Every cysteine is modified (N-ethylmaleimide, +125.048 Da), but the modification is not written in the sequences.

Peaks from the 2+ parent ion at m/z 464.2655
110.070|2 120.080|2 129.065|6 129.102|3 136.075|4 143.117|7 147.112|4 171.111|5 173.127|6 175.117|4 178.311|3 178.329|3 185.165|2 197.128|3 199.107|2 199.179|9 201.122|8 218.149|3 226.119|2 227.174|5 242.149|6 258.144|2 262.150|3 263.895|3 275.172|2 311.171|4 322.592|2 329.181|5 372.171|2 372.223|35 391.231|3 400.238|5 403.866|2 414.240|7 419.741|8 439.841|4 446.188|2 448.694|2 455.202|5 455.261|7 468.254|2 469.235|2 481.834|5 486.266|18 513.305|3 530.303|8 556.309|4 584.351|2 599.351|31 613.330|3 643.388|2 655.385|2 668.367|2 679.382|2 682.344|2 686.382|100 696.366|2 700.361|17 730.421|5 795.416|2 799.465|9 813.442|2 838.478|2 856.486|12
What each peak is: 129.065 -> b2, 129.102 -> y1-H2O, 143.117 -> int GL-CO, 147.112 -> y1, 171.111 -> int GL, 201.122 -> y2-NH3, 218.149 -> y2, 226.119 -> int PGA, 242.149 -> b3, 258.144 -> y3-NH3, 275.172 -> y3, 311.171 -> b4-H2O, 329.181 -> b4, 372.223 -> y4, 391.231 -> y8-H2O^2, 400.238 -> y8^2, 419.741 -> y9-H2O^2, 455.261 -> precursor-H2O^2, 469.235 -> y5-NH3, 486.266 -> y5, 556.309 -> b6, 599.351 -> y6, 668.367 -> y7-H2O, 686.382 -> y7, 799.465 -> y8, 838.478 -> y9-H2O, 856.486 -> y9
Interpretation: AGLSLNPGAK
How sure: 99%
Modifications: none; Cleavages seen: 9 of 9; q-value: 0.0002; Observed mass: 926.516 Da; Residues the ladder does not order: none

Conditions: Organisms in this study: Yarrowia lipolytica and Rhodotorula toruloides. Proteolysis was carried out with trypsin. Fragmentation was carried out by HCD.